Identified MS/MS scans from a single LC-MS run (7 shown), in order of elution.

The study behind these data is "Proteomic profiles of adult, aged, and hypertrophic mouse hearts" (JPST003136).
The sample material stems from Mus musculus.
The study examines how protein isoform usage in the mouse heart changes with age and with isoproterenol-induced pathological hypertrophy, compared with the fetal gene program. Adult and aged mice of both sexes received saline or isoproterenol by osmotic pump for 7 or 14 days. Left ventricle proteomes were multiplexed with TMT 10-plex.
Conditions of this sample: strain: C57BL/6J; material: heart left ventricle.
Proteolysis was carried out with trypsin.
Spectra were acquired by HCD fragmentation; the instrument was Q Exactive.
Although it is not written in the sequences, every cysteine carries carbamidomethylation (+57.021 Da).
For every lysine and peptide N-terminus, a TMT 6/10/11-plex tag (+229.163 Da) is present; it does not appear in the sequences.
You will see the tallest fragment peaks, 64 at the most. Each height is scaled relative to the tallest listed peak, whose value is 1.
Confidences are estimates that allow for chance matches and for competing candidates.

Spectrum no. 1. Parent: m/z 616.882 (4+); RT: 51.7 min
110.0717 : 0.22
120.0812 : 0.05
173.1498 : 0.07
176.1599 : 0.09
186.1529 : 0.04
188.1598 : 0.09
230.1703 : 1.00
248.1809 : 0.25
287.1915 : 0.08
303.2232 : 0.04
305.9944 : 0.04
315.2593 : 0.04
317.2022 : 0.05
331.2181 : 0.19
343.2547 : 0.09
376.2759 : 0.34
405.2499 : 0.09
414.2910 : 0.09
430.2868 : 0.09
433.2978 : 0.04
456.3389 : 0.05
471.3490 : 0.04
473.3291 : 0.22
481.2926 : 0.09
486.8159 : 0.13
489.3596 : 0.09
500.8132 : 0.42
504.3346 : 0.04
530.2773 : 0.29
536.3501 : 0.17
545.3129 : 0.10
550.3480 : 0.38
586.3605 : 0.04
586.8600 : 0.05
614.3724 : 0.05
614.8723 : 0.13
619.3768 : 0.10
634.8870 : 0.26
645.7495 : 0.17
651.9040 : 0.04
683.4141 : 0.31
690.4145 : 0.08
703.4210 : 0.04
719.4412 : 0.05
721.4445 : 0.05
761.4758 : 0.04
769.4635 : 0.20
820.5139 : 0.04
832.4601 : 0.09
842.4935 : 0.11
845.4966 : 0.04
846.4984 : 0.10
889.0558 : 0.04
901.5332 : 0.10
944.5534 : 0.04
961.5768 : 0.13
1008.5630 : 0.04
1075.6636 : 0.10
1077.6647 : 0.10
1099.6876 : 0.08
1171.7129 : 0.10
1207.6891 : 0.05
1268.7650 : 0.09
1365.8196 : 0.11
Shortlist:
#1 GQDIKVPPPLPQFGRK (0.98)
Calculated monoisotopic mass: 2463.4934 Da; Protein match: Creatine kinase S-type, mitochondrial (Ckmt2, Q6P8J7); Precursor neutral mass: 2463.499 Da
Peak annotations:
Imm-F: 120.08
cleaved tag: 230.17
b1: 287.19
y1: 376.28
internal PPPL: 405.25
y6 2+: 481.29
b5 2+: 500.81
b3: 530.28
b6 2+: 550.35
y8 2+: 586.36
y8 2+ iso1: 586.86
y9 2+: 634.89
y13 3+: 645.75
y10 2+: 683.41
y4-NH3: 719.44
y6-NH3: 944.55
y6: 961.58
b6: 1099.69
y8: 1171.71
y9: 1268.77
y10: 1365.82

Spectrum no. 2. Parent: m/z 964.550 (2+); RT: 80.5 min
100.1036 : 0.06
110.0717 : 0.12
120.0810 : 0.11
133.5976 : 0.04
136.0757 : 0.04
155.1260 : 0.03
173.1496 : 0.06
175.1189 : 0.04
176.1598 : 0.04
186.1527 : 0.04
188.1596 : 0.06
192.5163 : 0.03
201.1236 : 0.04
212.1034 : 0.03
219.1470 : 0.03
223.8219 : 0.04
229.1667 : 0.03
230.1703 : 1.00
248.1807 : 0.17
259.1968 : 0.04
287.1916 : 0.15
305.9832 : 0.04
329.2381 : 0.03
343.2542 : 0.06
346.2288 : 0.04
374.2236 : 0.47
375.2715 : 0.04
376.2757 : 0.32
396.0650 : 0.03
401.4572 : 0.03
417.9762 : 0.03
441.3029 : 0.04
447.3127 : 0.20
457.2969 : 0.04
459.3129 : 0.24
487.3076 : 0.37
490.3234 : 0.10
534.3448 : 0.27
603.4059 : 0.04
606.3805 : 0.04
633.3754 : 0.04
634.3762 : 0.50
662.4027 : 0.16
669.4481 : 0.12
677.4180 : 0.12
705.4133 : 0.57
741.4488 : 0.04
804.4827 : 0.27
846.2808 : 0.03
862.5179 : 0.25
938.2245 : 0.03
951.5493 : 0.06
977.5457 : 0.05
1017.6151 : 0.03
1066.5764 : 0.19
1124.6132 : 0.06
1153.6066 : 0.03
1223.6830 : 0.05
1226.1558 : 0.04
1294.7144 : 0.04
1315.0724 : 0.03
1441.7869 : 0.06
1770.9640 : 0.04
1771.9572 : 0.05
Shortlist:
#1 GSIFAVFDSIQSAK (0.99)
Calculated monoisotopic mass: 1927.0821 Da; Protein match: Lupus La protein homolog (Ssb, P32067); Precursor neutral mass: 1927.085 Da
Peak annotations:
Imm-F: 120.08
internal SI: 201.12
cleaved tag: 230.17
a1: 259.20
b1: 287.19
a2: 346.23
b2: 374.22
y1: 376.28
y2: 447.31
a3: 459.31
b3: 487.31
y3: 534.34
a4: 606.38
b4: 634.38
y4: 662.40
a5: 677.42
b5: 705.41
b6: 804.48
y6: 862.52
b7: 951.55
y7: 977.55
b8: 1066.58
y8: 1124.61
b9: 1153.61
y9: 1223.68
y10: 1294.71
y11: 1441.79

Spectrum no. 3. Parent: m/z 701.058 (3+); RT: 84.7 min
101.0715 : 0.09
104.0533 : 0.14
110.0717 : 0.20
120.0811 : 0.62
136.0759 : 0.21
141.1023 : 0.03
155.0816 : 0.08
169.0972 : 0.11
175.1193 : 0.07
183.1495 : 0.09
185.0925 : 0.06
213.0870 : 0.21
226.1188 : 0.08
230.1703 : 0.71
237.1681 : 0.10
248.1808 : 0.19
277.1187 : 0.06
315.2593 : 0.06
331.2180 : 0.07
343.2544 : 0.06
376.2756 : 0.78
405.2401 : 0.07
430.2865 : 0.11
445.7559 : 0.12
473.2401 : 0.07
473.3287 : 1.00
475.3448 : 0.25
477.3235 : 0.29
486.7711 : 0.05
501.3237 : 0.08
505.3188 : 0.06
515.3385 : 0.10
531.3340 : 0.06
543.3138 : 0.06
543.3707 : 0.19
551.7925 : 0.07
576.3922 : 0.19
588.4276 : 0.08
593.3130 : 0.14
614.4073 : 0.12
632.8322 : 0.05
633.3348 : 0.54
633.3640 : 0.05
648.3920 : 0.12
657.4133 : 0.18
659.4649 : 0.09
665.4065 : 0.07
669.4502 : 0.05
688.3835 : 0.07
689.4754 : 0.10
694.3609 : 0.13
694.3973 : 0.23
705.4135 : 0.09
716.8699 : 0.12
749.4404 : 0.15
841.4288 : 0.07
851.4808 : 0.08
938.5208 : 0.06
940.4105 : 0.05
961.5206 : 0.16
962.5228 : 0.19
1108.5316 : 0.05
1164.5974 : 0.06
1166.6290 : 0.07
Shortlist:
#1 TSIYPFLDFMPSPK (0.90)
Calculated monoisotopic mass: 2100.1371 Da; Protein match: Biotinidase (Btd, Q8CIF4); Precursor neutral mass: 2100.152 Da
Peak annotations:
Imm-M: 104.05
Imm-F: 120.08
Imm-Y: 136.08
cleaved tag: 230.17
y2 2+: 237.17
b1: 331.22
y1: 376.28
internal PFLD: 473.24
y2: 473.33
b3: 531.33
y4: 657.41
b4: 694.40
b6: 938.52
b8: 1166.63

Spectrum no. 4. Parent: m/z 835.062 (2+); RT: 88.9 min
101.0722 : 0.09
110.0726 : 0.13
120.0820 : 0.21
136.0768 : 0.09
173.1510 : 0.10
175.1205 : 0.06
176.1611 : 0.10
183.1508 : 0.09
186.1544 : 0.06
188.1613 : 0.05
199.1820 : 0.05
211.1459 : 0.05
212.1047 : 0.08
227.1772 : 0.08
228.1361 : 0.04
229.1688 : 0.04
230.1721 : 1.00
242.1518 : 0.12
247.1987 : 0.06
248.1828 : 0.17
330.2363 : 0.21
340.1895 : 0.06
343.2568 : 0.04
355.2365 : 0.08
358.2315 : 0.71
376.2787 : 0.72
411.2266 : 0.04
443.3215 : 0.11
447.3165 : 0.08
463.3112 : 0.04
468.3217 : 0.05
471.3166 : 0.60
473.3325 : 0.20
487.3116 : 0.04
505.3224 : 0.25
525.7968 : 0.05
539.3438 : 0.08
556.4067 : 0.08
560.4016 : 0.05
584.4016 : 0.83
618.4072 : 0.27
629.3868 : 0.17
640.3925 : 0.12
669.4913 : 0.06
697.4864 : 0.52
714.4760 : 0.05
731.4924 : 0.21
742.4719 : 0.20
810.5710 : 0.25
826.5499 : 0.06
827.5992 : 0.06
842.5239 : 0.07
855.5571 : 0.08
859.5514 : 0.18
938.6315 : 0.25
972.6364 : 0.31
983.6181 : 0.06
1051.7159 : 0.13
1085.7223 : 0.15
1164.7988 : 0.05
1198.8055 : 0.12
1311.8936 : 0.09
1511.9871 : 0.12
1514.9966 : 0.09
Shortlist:
#1 QLLILQLLEK (0.90)
Calculated monoisotopic mass: 1668.0955 Da; Protein match: Myocardial zonula adherens protein (Myzap, Q3UIJ9); Precursor neutral mass: 1668.109 Da
Peak annotations:
Imm-Q: 101.07
internal LL-CO: 199.18
internal LL: 227.18
cleaved tag: 230.17
internal LQ: 242.15
a1: 330.24
internal ILQ: 355.24
b1: 358.23
y1: 376.28
a2: 443.32
internal LILQ: 468.32
b2: 471.32
y2-H2O: 487.31
y2: 505.32
a3: 556.41
b3: 584.40
y3: 618.41
a4: 669.49
b4: 697.49
y4: 731.49
b5: 810.57
precursor-NH3 2+: 826.55
y5-NH3: 842.52
y5: 859.55
b6: 938.63
y6: 972.64
b7: 1051.72
y7: 1085.72
b8: 1164.80
y8: 1198.81
y9: 1311.89

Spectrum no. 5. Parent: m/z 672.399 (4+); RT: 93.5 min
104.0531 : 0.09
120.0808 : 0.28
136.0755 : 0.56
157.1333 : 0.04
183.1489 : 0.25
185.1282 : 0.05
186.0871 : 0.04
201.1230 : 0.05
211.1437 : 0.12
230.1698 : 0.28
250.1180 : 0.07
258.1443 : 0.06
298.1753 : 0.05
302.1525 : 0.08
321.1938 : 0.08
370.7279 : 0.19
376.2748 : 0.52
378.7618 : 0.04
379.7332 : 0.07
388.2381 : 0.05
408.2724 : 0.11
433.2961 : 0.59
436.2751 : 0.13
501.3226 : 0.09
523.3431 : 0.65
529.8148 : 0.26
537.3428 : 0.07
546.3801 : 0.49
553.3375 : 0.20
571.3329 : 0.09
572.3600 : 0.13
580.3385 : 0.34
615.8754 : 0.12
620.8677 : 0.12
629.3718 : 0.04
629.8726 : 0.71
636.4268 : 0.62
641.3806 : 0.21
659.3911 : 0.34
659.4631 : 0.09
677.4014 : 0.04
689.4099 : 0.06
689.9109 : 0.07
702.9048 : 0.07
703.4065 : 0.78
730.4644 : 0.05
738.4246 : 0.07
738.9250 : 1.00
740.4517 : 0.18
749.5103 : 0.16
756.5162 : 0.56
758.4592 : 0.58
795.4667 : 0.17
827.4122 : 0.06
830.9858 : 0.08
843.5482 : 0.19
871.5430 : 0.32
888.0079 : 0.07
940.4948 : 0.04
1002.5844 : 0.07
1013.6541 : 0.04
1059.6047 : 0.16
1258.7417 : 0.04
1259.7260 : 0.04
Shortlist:
#1 KLDQDTVFALANYILFK (0.99)
Calculated monoisotopic mass: 2685.5714 Da; Precursor neutral mass: 2685.567 Da
Peak annotations:
Imm-F: 120.08
Imm-Y: 136.08
internal AL-CO: 157.13
internal AL: 185.13
internal AN: 186.09
internal TV: 201.12
cleaved tag: 230.17
y1: 376.27
b3 2+: 408.27
y2: 523.34
b5 2+: 529.81
b6-H2O 2+: 571.33
b6 2+: 580.34
b7-H2O 2+: 620.87
b7 2+: 629.87
y3: 636.43
b8 2+: 703.41
b9 2+: 738.93
y4: 749.51
b10 2+: 795.47
b11 2+: 830.99
b12 2+: 888.01
b7: 1258.74
Probable co-eluting peptide: SALASVIMGLSPILGK, 3+, precursor 672.42. Ions: b2 388.24, y2 433.30, b3 501.32, y3 546.38, b4 572.36, b5 659.39, y4 659.46, y5 756.52, b6 758.46, y6 843.55, b7 871.54, b8 1002.58, y8 1013.65, b9 1059.60, b11 1259.73

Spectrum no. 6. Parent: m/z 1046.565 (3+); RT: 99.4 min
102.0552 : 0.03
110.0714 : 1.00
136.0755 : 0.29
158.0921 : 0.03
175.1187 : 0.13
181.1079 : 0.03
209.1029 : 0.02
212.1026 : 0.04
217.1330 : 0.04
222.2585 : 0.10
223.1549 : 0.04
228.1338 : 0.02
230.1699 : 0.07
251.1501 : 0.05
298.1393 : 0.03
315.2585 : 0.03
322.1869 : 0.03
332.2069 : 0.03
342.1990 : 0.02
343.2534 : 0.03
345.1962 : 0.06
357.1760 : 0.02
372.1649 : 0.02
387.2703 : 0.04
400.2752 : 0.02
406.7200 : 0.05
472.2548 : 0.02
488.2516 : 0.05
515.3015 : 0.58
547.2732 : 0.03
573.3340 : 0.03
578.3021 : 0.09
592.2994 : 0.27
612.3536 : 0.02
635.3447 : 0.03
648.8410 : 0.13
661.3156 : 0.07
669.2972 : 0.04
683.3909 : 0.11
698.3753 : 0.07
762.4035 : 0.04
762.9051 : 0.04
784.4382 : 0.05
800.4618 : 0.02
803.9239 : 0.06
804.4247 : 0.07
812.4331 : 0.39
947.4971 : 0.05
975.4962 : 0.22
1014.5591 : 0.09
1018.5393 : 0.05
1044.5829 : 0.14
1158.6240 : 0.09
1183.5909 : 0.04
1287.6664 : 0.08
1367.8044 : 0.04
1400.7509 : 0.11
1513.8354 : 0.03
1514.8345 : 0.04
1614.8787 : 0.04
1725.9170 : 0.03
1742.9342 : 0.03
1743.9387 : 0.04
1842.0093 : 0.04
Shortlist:
#1 LGDPAEYAHLVQTIIENPFLNGEVIR (0.99)
Calculated monoisotopic mass: 3136.6760 Da; Protein match: 3-hydroxyacyl-CoA dehydrogenase type-2 (Hsd17b10, O08756); Precursor neutral mass: 3136.673 Da
Peak annotations:
Imm-E: 102.06
Imm-H: 110.07
Imm-Y: 136.08
y1-NH3: 158.09
y1: 175.12
internal AH-CO: 181.11
internal AH: 209.10
internal NP: 212.10
internal HL-CO: 223.15
internal VQ: 228.13
cleaved tag: 230.17
internal HL: 251.15
internal PAE: 298.14
a1: 315.26
internal AHL: 322.19
internal EVI: 342.20
b1: 343.25
internal IEN: 357.18
internal YAH: 372.16
y3: 387.27
b2: 400.28
internal NPFL: 472.25
b3: 515.30
y5: 573.33
b9 2+: 592.30
b4: 612.35
b10 2+: 648.84
internal PAEYAH: 669.30
b5: 683.39
b11 2+: 698.38
b12 2+: 762.40
b12 2+ iso1: 762.91
a6: 784.44
y7: 800.46
b13-H2O 2+: 803.92
b13-H2O 2+ iso1: 804.42
b6: 812.43
a7: 947.50
b7: 975.50
y9: 1044.58
y10: 1158.62
b9: 1183.59
y11: 1287.67
y12: 1400.75
y13: 1513.84
y13 iso1: 1514.83
y14: 1614.88
y15-NH3: 1725.92
y15: 1742.93
y15 iso1: 1743.94
y16: 1842.01

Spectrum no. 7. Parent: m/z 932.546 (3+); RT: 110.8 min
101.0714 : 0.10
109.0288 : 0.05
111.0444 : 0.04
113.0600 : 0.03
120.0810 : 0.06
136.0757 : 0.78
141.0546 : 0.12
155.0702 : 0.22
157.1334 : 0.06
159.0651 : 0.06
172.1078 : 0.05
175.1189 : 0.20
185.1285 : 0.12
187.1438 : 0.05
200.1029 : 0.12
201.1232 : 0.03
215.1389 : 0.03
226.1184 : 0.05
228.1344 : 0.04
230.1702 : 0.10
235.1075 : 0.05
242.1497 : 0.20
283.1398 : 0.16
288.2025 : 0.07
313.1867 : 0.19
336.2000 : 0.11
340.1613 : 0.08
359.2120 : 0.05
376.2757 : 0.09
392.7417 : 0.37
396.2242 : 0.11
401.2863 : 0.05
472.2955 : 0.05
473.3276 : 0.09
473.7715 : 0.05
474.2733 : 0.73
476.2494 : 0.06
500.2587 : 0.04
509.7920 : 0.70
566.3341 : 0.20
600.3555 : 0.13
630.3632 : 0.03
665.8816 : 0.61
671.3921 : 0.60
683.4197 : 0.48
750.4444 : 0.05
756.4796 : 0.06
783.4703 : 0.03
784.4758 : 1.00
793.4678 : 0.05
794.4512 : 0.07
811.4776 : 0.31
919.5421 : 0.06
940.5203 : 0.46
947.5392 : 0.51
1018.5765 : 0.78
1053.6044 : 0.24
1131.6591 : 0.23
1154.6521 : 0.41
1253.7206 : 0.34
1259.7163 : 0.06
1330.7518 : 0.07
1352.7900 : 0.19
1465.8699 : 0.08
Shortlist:
#1 ELQALYALQALVVTLEQPANLLR (0.99)
Calculated monoisotopic mass: 2794.6160 Da; Protein match: Eukaryotic translation initiation factor 4 gamma 1 (Eif4g1, Q6NZJ6); Precursor neutral mass: 2794.616 Da
Peak annotations:
Imm-Q: 101.07
Imm-Y: 136.08
internal AL-CO: 157.13
internal QA-CO: 172.11
y1: 175.12
internal AL: 185.13
internal TL-CO: 187.14
internal QA: 200.10
internal VT: 201.12
internal TL: 215.14
internal QP: 226.12
internal NL: 228.13
cleaved tag: 230.17
internal YA: 235.11
internal LQ: 242.15
internal PAN: 283.14
y2: 288.20
internal LQA: 313.19
b1: 359.21
internal PANL: 396.22
y3: 401.29
b2: 472.30
internal QALY: 476.25
b3: 600.36
b4: 671.39
y6: 683.42
a5: 756.48
b5: 784.48
y7-NH3: 794.45
y7: 811.48
a6: 919.54
y8: 940.52
b6: 947.54
b7: 1018.58
y9: 1053.60
b8: 1131.66
y10: 1154.65
y11: 1253.72
b9: 1259.72
b10: 1330.75
y12: 1352.79
y13: 1465.87